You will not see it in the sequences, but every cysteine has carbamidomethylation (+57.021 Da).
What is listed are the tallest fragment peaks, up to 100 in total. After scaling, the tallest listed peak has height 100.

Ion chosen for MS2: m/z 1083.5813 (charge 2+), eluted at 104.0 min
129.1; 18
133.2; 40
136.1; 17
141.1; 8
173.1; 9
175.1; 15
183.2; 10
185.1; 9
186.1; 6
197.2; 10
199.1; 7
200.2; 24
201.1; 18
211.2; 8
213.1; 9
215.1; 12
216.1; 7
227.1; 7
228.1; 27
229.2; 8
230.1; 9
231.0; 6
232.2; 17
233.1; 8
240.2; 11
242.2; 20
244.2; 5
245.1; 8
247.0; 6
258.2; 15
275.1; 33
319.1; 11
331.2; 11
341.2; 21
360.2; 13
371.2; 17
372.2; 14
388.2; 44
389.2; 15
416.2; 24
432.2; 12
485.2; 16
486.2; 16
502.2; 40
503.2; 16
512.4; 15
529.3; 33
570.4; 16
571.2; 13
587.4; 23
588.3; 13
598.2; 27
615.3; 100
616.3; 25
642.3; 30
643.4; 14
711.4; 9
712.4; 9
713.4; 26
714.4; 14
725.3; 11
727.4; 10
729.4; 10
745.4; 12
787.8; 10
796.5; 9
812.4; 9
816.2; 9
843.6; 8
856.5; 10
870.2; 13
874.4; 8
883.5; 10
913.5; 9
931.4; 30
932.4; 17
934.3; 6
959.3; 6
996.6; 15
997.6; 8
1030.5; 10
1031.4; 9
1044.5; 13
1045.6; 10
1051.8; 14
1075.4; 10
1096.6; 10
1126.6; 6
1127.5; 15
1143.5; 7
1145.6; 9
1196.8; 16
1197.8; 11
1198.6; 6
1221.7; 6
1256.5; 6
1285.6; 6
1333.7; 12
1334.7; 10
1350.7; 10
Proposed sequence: SLFDDALAHTVLAVPIAQER (confidence 99%)
PTMs: none
Molecular formula: C97H156N26O30
Calculated mass: 2165.1481 Da
Backbone bonds with an ion: 8 of 19
From protein: Arginine deiminase (arcA, I7GE59)
Position in protein: 245-264
Neutral mass: 2165.148 Da
Order not fixed by the main ion series: S1-A8, T10-V11, P15-A17, Q18-E19
Assigned peaks: 173.1: a2; 175.1: y1; 183.2: b2-H2O; 432.2: y3; 486.2: y4-NH3; 713.4: y6; 714.4: y6 isotope; 812.4: y7; 843.6: y16-H2O++; 883.5: y8; 996.6: y9; 997.6: y9 isotope; 1196.8: y11; 1197.8: y11 isotope; 1333.7: y12; 1334.7: y12 isotope

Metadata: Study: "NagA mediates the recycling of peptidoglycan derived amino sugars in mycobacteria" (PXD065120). Organism of origin: Mycolicibacterium smegmatis. Sample details: material: whole cells; medium: Middlebrook 7H9; time: mid-exponential phase (OD600 0.8); genotype: nagA deletion mutant. Proteolytic enzyme: trypsin. Instrument: Orbitrap Fusion. MS2 resolution: low (0.5 m/z tolerance).